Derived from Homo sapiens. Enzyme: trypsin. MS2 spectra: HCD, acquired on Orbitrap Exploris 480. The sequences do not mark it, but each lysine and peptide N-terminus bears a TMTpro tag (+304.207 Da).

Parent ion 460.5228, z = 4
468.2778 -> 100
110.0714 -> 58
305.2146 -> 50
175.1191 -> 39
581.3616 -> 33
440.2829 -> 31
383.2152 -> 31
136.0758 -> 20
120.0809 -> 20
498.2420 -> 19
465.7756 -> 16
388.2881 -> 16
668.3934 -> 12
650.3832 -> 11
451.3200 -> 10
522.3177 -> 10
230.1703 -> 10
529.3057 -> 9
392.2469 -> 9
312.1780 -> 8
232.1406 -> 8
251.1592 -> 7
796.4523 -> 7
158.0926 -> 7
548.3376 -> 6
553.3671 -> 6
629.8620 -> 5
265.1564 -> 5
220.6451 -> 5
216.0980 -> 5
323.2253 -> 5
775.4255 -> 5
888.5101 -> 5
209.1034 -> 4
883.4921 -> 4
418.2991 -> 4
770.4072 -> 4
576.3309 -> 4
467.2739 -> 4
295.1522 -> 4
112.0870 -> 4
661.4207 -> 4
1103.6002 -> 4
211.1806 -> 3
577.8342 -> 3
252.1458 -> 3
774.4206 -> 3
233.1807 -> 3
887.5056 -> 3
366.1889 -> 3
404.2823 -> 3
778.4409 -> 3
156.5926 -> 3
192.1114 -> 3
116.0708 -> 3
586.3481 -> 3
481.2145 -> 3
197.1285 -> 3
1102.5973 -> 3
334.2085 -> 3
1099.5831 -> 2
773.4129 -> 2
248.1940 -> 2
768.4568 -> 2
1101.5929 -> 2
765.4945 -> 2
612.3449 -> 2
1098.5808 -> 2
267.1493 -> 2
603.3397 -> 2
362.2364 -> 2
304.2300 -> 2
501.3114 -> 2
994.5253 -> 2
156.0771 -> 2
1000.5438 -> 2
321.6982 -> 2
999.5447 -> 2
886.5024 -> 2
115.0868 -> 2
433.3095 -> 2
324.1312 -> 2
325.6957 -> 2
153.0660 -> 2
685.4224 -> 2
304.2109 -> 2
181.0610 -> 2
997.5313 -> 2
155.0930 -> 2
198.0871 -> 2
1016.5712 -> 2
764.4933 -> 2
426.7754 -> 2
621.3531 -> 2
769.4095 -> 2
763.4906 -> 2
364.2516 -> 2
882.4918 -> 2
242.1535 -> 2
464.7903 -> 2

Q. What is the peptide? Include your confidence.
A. YLSQLKDAHR
Posterior probability: 0.99
Not ruled out: none in contention

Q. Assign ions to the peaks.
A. y1 at 175.1191 | y2 at 312.1780 | y2^2+ at 156.5926 | y3 at 383.2152 | y3^2+ at 192.1114 | y4 at 498.2420 | y5^2+ at 465.7756 | y6^2+ at 522.3177 | y7^2+ at 586.3481 | y8^2+ at 629.8620 | b1 at 468.2778 | b2 at 581.3616 | b3 at 668.3934 | b4 at 796.4523 | y1-NH3 at 158.0926 | y2-NH3 at 295.1522 | y3-NH3 at 366.1889 | y4-NH3 at 481.2145 | y7-NH3^2+ at 577.8342 | y8-NH3^2+ at 621.3531 | b3-H2O at 650.3832 | b4-H2O at 778.4409 | a1 at 440.2829 | a2 at 553.3671 | a4 at 768.4568 | internal SQ-H2O at 198.0871 | internal AH at 209.1034 | internal SQ at 216.0980 | internal DAH at 324.1312 | internal KD at 548.3376 | internal LKD at 661.4207 | imm(H) at 110.0714 | imm(R-NH3) at 112.0870 | imm(Y) at 136.0758 | intact tag at 305.2146